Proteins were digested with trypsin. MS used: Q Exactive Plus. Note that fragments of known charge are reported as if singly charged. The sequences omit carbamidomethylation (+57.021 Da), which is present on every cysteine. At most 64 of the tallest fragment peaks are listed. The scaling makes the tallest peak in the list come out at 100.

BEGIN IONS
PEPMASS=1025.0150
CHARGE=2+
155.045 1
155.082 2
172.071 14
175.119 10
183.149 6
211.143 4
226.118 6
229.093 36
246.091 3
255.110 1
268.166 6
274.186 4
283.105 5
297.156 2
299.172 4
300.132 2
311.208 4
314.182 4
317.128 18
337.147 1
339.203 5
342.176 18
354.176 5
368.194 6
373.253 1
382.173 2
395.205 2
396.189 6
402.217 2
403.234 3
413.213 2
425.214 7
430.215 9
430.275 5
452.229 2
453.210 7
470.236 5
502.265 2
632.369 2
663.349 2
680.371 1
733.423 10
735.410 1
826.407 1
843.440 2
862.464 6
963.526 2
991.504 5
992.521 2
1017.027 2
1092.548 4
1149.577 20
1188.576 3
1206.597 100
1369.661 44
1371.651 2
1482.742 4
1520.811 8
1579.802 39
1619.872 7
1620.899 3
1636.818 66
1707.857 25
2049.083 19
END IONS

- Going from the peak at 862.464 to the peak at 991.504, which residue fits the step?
  The distance between the peaks is 129.040, which fits the residue mass of glutamate (E), 129.043.

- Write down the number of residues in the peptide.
  It contains 21 residues.

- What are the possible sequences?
  NGGLAGPLYGGTEETTTGVVR (99%)

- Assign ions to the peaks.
  b2-NH3 (155.045), internal GP (155.082), b2 (172.071), y1 (175.119), internal PL-CO (183.149), internal PL (211.143), internal AGP (226.118), b3 (229.093), internal GPL (268.166), y2 (274.186), internal GGLA (299.172), a4 (314.182), internal LAGP (339.203), b4 (342.176), y3 (373.253), b5-H2O (395.205), b5-NH3 (396.189), b5 (413.213), y4 (430.275), b6-H2O (452.229), b6-NH3 (453.210), b6 (470.236), y6 (632.369), b8-NH3 (663.349), b8 (680.371), y7 (733.423), b9-NH3 (826.407), b9 (843.440), y8 (862.464), y9 (991.504), y10 (1092.548), y11 (1149.577), y12-H2O (1188.576), y12 (1206.597), y13 (1369.661), y14 (1482.742), y15 (1579.802), y16 (1636.818), y17 (1707.857)